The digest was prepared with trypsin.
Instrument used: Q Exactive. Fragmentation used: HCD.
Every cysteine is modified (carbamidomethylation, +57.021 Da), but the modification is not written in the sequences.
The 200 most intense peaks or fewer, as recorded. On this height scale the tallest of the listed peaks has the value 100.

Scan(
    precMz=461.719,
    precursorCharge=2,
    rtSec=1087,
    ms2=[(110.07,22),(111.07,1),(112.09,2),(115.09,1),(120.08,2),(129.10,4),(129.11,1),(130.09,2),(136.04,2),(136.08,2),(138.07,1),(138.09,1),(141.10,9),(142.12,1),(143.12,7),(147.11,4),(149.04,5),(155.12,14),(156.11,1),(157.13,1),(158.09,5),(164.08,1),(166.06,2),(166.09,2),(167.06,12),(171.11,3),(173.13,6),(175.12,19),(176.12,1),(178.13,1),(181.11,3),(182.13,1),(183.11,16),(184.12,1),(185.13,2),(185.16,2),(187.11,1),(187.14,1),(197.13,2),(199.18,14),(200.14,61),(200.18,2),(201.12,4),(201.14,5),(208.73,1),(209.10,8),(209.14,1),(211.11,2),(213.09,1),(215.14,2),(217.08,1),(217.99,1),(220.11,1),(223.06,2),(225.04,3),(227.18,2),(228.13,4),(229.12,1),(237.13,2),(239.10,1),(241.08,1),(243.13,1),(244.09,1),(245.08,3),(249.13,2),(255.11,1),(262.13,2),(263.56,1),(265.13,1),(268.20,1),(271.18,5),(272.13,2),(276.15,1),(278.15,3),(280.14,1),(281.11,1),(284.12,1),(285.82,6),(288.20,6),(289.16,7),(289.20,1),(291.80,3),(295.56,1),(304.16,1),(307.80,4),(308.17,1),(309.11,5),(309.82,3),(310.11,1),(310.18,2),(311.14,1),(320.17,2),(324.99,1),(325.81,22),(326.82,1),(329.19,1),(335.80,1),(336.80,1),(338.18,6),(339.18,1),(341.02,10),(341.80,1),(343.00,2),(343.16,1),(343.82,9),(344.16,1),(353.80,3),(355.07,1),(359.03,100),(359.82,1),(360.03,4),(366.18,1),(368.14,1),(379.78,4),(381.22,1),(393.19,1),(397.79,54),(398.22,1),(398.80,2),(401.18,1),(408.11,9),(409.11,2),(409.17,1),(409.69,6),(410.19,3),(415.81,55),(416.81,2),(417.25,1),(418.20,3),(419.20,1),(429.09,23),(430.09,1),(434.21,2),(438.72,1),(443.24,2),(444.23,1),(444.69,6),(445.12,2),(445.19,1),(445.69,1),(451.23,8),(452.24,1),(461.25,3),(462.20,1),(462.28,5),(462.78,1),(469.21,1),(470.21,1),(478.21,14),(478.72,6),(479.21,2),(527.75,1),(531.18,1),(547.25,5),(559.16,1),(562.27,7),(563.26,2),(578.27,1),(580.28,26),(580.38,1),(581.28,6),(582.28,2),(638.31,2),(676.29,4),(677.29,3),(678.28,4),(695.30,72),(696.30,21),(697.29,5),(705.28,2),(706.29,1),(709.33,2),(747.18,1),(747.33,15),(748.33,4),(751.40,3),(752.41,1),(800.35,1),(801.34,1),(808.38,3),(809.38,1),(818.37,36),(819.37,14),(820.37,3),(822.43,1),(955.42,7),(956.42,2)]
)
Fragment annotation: 695.30 is y5 | 200.14 is a2 | 580.28 is y4 | 696.30 is y5 isotope | 175.12 is y1 | 408.11 is internal-DEM[+31.9898] | 451.23 is y3 | 562.27 is y4-18 | 581.28 is y4 isotope | 288.20 is y2 | 201.14 is a2 isotope | 271.18 is y2-17 | 158.09 is y1-17 | 228.13 is b2 | 678.28 is y5-17 | 808.38 is y6 | 112.09 is Imm-R-17 | 563.26 is y4-18 isotope | 434.21 is y3-17 | 409.11 is internal-DEM[+31.9898] isotope | 582.28 is y4 2nd isotope | 211.11 is b2-17 | 343.16 is b3 | 452.24 is y3 isotope | 809.38 is y6 isotope | 176.12 is y1 isotope | 129.11 is Imm-R
Assignment: NIDEM[+31.9898]IR
Match confidence: 45%
Lower-ranked matches: NIDEM[+31.9898]LR [45%]
Measured neutral mass: 921.423 Da